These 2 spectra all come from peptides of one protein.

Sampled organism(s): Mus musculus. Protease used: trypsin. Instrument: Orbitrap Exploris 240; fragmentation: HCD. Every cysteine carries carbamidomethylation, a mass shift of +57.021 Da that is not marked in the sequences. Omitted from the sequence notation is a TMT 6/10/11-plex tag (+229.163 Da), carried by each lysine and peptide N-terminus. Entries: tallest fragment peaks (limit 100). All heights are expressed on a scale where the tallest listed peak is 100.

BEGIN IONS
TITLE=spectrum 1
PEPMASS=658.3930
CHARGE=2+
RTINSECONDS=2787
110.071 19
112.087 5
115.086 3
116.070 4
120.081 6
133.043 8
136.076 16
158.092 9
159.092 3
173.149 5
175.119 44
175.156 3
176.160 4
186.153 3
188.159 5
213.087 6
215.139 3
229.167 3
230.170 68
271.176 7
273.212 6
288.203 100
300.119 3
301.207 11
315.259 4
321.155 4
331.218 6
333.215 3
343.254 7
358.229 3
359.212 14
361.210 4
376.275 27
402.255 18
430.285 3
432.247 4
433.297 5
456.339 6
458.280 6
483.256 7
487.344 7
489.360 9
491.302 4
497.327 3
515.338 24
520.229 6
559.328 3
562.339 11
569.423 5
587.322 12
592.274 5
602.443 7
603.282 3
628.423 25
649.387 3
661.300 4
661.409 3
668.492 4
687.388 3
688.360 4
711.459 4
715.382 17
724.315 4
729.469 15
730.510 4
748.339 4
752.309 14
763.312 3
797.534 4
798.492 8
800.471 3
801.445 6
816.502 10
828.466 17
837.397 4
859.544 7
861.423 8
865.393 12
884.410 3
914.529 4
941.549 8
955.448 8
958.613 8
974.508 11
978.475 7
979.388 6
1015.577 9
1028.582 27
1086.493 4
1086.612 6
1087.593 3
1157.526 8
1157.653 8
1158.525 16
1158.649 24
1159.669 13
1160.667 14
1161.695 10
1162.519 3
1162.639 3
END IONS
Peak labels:
  112.087 imm. R-NH3
  158.092 y1-NH3
  175.119 y1
  230.170 intact tag
  271.176 y2-NH3
  273.212 a1
  288.203 y2
  300.119 internal SPD
  301.207 b1
  402.255 b2
  483.256 y4-NH3
  487.344 a3
  497.327 b3-H2O
  515.338 b3
  628.423 b4
  649.387 prec-H2O++
  688.360 y6
  711.459 b5-H2O
  729.469 b5
  798.492 b6-H2O
  801.445 y7
  816.502 b6
  914.529 y8
  1015.577 y9
  1028.582 b8
Candidates, best first:
1) ATILTSPDLR, very strong, 99%

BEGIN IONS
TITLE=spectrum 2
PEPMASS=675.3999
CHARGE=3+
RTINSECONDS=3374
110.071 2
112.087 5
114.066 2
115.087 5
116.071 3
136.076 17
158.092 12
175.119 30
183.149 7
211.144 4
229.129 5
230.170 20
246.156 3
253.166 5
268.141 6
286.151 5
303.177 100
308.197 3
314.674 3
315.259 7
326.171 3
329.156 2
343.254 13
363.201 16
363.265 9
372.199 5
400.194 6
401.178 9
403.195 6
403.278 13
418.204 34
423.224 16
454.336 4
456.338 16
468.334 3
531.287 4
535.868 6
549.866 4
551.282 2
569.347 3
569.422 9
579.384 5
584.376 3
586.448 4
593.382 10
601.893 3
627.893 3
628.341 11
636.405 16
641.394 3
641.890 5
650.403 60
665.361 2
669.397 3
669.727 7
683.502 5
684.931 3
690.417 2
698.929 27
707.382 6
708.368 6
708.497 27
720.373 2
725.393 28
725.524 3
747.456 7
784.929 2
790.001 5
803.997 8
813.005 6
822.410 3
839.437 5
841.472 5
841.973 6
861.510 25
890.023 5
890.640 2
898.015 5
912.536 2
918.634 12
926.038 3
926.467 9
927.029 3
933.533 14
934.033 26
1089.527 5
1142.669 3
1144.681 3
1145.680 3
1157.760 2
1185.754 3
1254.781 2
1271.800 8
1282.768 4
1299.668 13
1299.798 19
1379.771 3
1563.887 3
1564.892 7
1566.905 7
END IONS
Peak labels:
  112.087 imm. R-NH3
  136.076 imm. Y
  158.092 y1-NH3
  175.119 y1
  183.149 internal PL-CO
  211.144 internal PL
  229.129 y2-NH3
  230.170 intact tag
  246.156 y2
  286.151 y3-NH3
  303.177 y3
  308.197 internal PPL
  314.674 y6++
  315.259 a1
  326.171 internal PLN[Deamidated]
  343.254 b1
  363.201 y7++
  363.265 b4++
  400.194 y4-H2O
  401.178 y4-NH3
  403.278 b5-NH3++
  418.204 y4
  423.224 internal PPLN[Deamidated]
  456.338 b2
  468.334 b6++
  531.287 y5
  549.866 b7++
  551.282 internal PPLN[Deamidated]GA
  569.422 b3
  584.376 b8-H2O++
  593.382 b8++
  628.341 y6
  641.394 b9-H2O++
  641.890 b9-NH3++
  650.403 b9++
  669.397 prec-H2O+++
  669.727 prec-NH3+++
  690.417 b10-NH3++
  698.929 b10++
  708.368 y7-NH3
  708.497 b4-NH3
  725.393 y7
  725.524 b4
  747.456 b11++
  784.929 y14++
  803.997 b12++
  822.410 y8-NH3
  839.437 y8
  841.472 y15++
  841.973 y15++ isotope
  861.510 b13++
  890.023 b14++
  918.634 b6-NH3
  926.467 y9
  1089.527 y10
  1157.760 a8
  1185.754 b8
  1271.800 a9
  1282.768 b9-NH3
  1299.668 y12
  1299.798 b9
Candidates, best first:
1) ILIRPLYSNPPLN[Deamidated]GAR, very strong, 99%

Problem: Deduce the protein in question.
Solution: Aspartate aminotransferase, mitochondrial (Got2, P05202).

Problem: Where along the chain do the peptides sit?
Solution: ILIRPLYSNPPLNGAR (310-325), ATILTSPDLR (328-337).

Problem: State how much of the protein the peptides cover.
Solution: The protein has 430 residues and they cover 26 of them (6%).